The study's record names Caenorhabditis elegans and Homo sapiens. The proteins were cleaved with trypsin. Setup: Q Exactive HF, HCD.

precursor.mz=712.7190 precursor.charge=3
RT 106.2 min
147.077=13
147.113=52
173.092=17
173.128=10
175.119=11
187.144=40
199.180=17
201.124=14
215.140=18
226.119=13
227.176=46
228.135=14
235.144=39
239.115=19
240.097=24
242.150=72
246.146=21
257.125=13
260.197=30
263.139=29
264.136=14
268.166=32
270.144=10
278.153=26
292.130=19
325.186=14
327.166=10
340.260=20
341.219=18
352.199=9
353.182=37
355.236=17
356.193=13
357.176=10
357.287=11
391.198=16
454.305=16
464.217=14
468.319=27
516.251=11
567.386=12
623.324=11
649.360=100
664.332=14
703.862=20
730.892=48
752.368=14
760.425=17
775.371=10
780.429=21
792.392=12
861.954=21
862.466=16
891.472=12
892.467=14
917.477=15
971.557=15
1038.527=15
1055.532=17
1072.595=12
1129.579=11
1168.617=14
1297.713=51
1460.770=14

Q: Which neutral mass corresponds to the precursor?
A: 2135.135 Da. Working: subtract the proton mass 1.00728 from the m/z, then multiply by 3.

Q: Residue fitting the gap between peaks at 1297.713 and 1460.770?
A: The difference is 163.057, which corresponds to tyrosine (Y), residue mass 163.063.

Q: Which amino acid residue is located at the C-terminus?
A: Lysine (K).

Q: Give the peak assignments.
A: y1 +K = 147.113, y2 +L = 260.197, y8 = 971.557, y9 +T = 1072.595, y11 +PQ = 1297.713, y11++ = 649.360, y12 +Y = 1460.770, y12++ = 730.892, y13++ +V = 780.429, y14++ +Y = 861.954, b2 +AT = 173.092, y15-NH3++ = 917.477, b3-H2O = 268.166, int PQT = 327.166, int QYV = 391.198

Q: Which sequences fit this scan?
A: ATIQYVYPQTPRTVEELK
Confidence in the match: very strong

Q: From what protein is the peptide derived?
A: Vitellogenin-6 (vit-6, P18948, Caenorhabditis elegans), residues 1150 to 1167.

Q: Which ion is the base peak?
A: At m/z 649.360 the ion is y11++, which denotes the last 11 residues (PQTPRTVEELK), charge 2+.

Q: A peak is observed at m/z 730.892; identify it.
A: Assignment for m/z 730.892: y12++, i.e. the last 12 residues (YPQTPRTVEELK), charge 2+.